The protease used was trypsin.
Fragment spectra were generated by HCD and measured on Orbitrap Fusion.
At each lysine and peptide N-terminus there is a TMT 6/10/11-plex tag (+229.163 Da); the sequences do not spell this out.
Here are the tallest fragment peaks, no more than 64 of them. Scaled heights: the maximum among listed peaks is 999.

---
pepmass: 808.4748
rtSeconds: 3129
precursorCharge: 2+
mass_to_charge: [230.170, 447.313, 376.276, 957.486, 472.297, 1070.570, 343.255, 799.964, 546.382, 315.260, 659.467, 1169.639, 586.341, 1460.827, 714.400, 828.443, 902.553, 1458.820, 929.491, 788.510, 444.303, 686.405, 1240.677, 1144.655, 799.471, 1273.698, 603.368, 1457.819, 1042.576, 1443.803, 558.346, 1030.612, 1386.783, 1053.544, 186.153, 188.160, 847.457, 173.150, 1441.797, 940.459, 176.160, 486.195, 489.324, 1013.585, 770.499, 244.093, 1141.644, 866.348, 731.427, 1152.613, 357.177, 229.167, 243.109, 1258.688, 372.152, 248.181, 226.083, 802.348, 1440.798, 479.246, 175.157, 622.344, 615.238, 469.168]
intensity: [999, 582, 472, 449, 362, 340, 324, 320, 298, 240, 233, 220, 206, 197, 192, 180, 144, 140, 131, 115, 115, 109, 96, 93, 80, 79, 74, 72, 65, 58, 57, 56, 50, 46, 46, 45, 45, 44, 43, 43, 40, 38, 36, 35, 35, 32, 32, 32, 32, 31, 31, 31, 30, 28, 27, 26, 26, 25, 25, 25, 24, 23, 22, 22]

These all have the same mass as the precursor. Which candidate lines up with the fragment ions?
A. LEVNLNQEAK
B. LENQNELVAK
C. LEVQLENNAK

Option: B; peptide: LENQNELVAK.

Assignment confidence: almost certain, 99%
Annotated peaks: 376.28 is y1+; 447.31 is y2+; 546.38 is y3+; 659.47 is y4+; 788.51 is y5+; 902.55 is y6+; 1030.61 is y7+; 1144.66 is y8+; 1273.70 is y9+; 343.26 is b1+; 472.30 is b2+; 586.34 is b3+; 714.40 is b4+; 828.44 is b5+; 957.49 is b6+; 1070.57 is b7+; 1169.64 is b8+; 1240.68 is b9+; 770.50 is y5-H2O+; 1013.59 is y7-NH3+; 940.46 is b6-NH3+; 1053.54 is b7-NH3+; 1152.61 is b8-NH3+; 315.26 is a1+; 444.30 is a2+; 558.35 is a3+; 686.41 is a4+; 929.49 is a6+; 1042.58 is a7+; 1141.64 is a8+; 799.47 is prec-H2O++; 799.96 is prec-NH3++; 226.08 is int. EN-H2O; 243.11 is int. NQ; 244.09 is int. EN; 357.18 is int. NEL; 372.15 is int. ENQ; 486.20 is int. ENQN; 230.17 is whole tag